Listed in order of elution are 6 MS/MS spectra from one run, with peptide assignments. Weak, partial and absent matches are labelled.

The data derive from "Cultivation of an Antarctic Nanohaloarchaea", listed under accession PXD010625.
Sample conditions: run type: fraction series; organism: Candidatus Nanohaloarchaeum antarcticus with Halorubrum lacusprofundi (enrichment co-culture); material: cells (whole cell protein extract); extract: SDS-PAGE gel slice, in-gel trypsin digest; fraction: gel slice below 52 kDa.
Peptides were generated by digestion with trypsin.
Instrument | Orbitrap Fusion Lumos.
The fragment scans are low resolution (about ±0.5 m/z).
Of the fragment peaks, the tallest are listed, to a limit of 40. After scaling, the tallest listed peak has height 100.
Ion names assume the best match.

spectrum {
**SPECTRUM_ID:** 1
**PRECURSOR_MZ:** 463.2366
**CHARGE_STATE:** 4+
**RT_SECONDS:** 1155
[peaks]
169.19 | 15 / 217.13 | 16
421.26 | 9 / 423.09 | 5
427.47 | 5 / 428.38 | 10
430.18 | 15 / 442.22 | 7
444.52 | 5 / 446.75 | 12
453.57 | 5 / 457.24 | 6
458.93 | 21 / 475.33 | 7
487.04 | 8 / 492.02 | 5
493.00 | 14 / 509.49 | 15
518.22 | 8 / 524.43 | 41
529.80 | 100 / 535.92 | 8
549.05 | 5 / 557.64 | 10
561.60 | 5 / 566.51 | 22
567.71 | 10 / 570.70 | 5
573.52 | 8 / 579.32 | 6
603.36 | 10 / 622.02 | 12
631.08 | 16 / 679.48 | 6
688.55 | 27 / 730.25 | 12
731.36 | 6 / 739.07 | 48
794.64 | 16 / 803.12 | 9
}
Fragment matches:
475.33: y4
603.36: y5
430.18: y7++
509.49: y9++
566.51: y10++
631.08: y11++
688.55: y12++
739.07: y13++
493.00: y13+++
803.12: y14++
535.92: y14+++
622.02: y11-H2O++
529.80: y14-H2O+++
217.13: a2
421.26: y11+++ or y7-H2O++
Peptide call: LMQTDENTGKKQQATR isolated at M+1
Certainty: 0.99
Theoretical neutral mass: 1847.9160 Da
Matched intensity: 58%
Residues the ladder does not order: L1-M2, T8-G9, Q13-R16

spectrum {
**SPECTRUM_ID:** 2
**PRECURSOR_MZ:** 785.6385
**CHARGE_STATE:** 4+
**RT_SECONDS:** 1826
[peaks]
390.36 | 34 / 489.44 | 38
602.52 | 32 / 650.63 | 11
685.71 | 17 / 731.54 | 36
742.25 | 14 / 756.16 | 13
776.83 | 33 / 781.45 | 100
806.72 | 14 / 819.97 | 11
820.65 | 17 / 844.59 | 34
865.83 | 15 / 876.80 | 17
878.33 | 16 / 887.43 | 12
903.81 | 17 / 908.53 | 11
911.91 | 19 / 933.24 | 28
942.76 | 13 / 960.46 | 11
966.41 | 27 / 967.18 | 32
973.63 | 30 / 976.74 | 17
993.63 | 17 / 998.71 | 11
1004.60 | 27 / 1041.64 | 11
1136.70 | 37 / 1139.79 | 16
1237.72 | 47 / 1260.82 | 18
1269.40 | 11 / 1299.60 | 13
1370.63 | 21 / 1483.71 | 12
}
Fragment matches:
390.36: y4
489.44: y5
602.52: y6
731.54: y7
844.59: y8
973.63: y9
1136.70: y10
1237.72: y11
819.97: y15++
876.80: y16++
976.74: y18++
865.83: y23+++
966.41: y26+++
1004.60: y27+++
887.43: b16++
1269.40: b22++
1299.60: b11-NH3
1370.63: b12-NH3
1483.71: b13-NH3
806.72: b14-H2O++
942.76: b17-H2O++
903.81: y24+++ or y17-NH3++
Peptide call: QNTSNTQRQEEAIESGKTYELEIVGTGR isolated at M+1
Certainty: 0.98
Theoretical neutral mass: 3137.5225 Da
Matched intensity: 57%
Residues the ladder does not order: T3-N5, T6-E10, E11-A12, E14-G16, G25-R28

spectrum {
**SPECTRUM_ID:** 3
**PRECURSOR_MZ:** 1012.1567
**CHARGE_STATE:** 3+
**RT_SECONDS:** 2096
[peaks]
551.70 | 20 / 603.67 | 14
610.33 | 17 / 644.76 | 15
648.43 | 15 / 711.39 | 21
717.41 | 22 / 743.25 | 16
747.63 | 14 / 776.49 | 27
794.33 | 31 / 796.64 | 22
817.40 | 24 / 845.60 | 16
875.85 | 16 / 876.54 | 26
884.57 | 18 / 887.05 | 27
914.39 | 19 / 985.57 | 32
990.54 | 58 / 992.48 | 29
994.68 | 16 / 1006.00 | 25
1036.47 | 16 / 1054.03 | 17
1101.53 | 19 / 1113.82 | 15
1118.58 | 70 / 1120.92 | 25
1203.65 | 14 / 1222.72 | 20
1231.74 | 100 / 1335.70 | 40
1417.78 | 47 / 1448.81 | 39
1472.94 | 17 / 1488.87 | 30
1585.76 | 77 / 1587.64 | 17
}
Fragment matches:
776.49: y6
990.54: y8
1118.58: y9
1231.74: y10
1417.78: y11
1488.87: y12
1585.76: y13
914.39: y15++
610.33: y15+++
648.43: y16+++
876.54: b9
1335.70: b13
1448.81: b14
1101.53: y9-NH3
1006.00: p-H2O+++
Peptide call: SLGSEVSTDKSDEIPAWLQDVENTKER isolated at M+1
Certainty: 0.90
Theoretical neutral mass: 3032.4575 Da
Matched intensity: 55%
Residues the ladder does not order: S1-D9, K10-S11, D20-V21, E22-R27

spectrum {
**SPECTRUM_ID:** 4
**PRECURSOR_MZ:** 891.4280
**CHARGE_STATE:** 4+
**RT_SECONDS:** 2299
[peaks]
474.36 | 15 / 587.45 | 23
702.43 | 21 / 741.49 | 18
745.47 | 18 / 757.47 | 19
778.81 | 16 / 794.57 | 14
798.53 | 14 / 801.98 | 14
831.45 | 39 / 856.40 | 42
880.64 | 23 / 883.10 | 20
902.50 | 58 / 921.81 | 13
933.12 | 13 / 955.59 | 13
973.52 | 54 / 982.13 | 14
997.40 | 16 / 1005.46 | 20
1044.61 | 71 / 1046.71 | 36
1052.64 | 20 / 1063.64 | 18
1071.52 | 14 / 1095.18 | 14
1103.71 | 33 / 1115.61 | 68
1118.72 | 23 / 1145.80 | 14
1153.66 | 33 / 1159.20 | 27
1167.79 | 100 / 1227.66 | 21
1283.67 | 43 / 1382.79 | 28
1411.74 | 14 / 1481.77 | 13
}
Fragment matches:
474.36: y4
587.45: y5
702.43: y6
831.45: y7
902.50: y8
973.52: y9
1044.61: y10
1115.61: y11
794.57: y21+++
856.40: b8
1052.64: b10
880.64: b15++
1167.79: b20++
778.81: b20+++
955.59: y9-H2O
1382.79: a13
Peptide call: VPDKETGEPVETKWYSDENEIAAAAEDLALDR isolated at M+1
Certainty: 0.90
Theoretical neutral mass: 3560.6795 Da
Matched intensity: 56%
Residues the ladder does not order: V1-E8, P9-V10, T12-Y15, S16-E20, A29-R32

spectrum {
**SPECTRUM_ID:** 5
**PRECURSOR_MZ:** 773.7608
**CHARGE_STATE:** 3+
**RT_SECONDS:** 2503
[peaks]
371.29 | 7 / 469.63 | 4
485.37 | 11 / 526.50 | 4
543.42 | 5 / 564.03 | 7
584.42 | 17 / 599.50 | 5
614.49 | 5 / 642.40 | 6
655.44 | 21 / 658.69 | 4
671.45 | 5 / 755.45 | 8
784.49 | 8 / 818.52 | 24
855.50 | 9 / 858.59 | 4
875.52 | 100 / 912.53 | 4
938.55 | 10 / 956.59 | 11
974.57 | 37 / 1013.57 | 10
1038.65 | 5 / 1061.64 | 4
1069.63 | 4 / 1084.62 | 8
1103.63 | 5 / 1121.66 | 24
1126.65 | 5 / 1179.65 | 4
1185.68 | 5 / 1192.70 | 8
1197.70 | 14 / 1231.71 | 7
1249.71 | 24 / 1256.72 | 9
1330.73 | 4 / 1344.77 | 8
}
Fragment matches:
371.29: y3
485.37: y4
584.42: y5
655.44: y6
818.52: y7
875.52: y8
974.57: y9
1121.66: y10
1192.70: y11
1249.71: y12
543.42: b4
614.49: b5
671.45: b6
784.49: b7
855.50: b8
956.59: b9
1069.63: b10
1126.65: b11
564.03: b11++
1197.70: b12
599.50: b12++
1344.77: b13
858.59: y8-NH3
1103.63: y10-H2O
938.55: b9-H2O
1179.65: b12-H2O
Peptide call: WDKIAGIATLGAFVGYAVNPVR isolated at M+1
Certainty: 0.99
Theoretical neutral mass: 2317.2583 Da
Matched intensity: 82%
Residues the ladder does not order: W1-I4, P20-R22

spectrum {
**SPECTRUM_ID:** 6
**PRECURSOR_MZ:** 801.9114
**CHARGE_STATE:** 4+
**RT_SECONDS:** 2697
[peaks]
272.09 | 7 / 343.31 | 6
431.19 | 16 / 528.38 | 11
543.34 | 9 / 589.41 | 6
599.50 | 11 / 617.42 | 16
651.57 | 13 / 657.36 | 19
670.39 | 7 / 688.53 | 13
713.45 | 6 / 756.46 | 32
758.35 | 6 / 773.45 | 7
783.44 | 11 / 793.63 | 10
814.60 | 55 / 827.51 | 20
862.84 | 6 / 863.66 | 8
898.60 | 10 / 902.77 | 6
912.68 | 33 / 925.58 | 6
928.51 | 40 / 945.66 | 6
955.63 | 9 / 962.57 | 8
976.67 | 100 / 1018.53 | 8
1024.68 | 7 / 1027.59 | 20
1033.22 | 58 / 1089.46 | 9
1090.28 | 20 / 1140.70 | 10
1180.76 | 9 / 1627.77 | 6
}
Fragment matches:
272.09: y2
343.31: y3
528.38: y5
657.36: y6
756.46: y7
827.51: y8
928.51: y9
1027.59: y10
1140.70: y11
1627.77: b13
814.60: b13++
862.84: b14++
912.68: b15++
976.67: b16++
651.57: b16+++
1033.22: b17++
1089.46: b18++
793.63: b20+++
431.19: b4-H2O
1180.76: b20-H2O++
Peptide call: DAFDIIH[Carbamidomethyl]ERTEENPVQILVTAVENAAPR
Certainty: 0.15
Runners-up: DAFDIIHERTE[Carbamidomethyl]ENPVQILVTAVENAAPR (0.05); DAFDIIHERTEE[Carbamidomethyl]NPVQILVTAVENAAPR (0.05); DAFDIIHE[Carbamidomethyl]RTEENPVQILVTAVENAAPR (0.05); another sequence or form (0.70)
The fragments leave the site open.